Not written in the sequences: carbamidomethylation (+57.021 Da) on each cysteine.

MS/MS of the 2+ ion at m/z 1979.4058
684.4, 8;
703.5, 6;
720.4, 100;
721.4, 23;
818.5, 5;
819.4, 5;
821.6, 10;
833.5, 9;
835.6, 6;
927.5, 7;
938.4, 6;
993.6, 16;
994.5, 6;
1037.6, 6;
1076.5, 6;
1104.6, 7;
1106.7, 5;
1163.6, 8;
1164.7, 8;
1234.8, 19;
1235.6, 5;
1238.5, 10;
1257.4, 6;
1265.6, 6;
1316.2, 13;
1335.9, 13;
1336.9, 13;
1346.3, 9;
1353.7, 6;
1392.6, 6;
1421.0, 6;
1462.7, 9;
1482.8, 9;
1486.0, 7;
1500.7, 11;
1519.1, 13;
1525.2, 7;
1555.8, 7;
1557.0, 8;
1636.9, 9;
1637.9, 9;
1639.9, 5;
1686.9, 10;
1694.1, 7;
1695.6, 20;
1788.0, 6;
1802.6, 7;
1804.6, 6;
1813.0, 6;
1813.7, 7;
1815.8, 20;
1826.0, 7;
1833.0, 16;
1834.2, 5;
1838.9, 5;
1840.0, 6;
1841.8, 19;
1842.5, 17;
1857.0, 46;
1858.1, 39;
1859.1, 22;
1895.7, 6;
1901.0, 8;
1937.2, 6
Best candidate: YLGPFSGESPSYLTGEFPGDYGWDTAGLSADPETFAR (high, 90%)
Modified residues: none
Chemical formula: C181H249N41O60
Mass error: +7.0 ppm
Bonds covered: 13 of 36
Neutral mass: 3956.797 Da
Stretches of unproven order: Y1-L2, P4-F17, P18-D20, W23-D24, S29-A30, P32-R37
Peak assignments:
684.4, 8 n/a;
703.5, 6 y6-NH3;
720.4, 100 y6;
721.4, 23 y6 isotope;
818.5, 5 y7-NH3;
819.4, 5 n/a;
821.6, 10 n/a;
833.5, 9 b8-H2O;
835.6, 6 y7;
927.5, 7 n/a;
938.4, 6 n/a;
993.6, 16 y9;
994.5, 6 y9 isotope;
1037.6, 6 n/a;
1076.5, 6 n/a;
1104.6, 7 b11-H2O;
1106.7, 5 y10;
1163.6, 8 y11;
1164.7, 8 n/a;
1234.8, 19 y12;
1235.6, 5 n/a;
1238.5, 10 n/a;
1257.4, 6 n/a;
1265.6, 6 n/a;
1316.2, 13 n/a;
1335.9, 13 y13;
1336.9, 13 y13 isotope;
1346.3, 9 n/a;
1353.7, 6 n/a;
1392.6, 6 n/a;
1421.0, 6 n/a;
1462.7, 9 n/a;
1482.8, 9 b14-NH3;
1486.0, 7 n/a;
1500.7, 11 n/a;
1519.1, 13 n/a;
1525.2, 7 n/a;
1555.8, 7 n/a;
1557.0, 8 n/a;
1636.9, 9 y15;
1637.9, 9 y15 isotope;
1639.9, 5 n/a;
1686.9, 10 n/a;
1694.1, 7 y16;
1695.6, 20 n/a;
1788.0, 6 n/a;
1802.6, 7 n/a;
1804.6, 6 n/a;
1813.0, 6 y34 2+;
1813.7, 7 n/a;
1815.8, 20 n/a;
1826.0, 7 n/a;
1833.0, 16 b17;
1834.2, 5 b17 isotope;
1838.9, 5 y17-H2O;
1840.0, 6 n/a;
1841.8, 19 y35 2+;
1842.5, 17 n/a;
1857.0, 46 y17;
1858.1, 39 y17 isotope;
1859.1, 22 n/a;
1895.7, 6 n/a;
1901.0, 8 n/a;
1937.2, 6 n/a

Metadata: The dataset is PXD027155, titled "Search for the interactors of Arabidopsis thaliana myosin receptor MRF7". The sample material stems from Arabidopsis thaliana. Sample conditions: strain: Col-0; material: whole seedlings; genotype: overexpression of GFP-ΔMRF7 (lacking DUF593); treatment: GFP-Trap pull-down; time: 2 weeks; medium: half-strength MS agar; extract: GFP-Trap co-immunoprecipitate, in-gel trypsin digest. The enzyme used for digestion was trypsin. Instrument: LTQ Orbitrap Velos, CID. Low-resolution MS/MS; allow 0.5 m/z on fragment masses.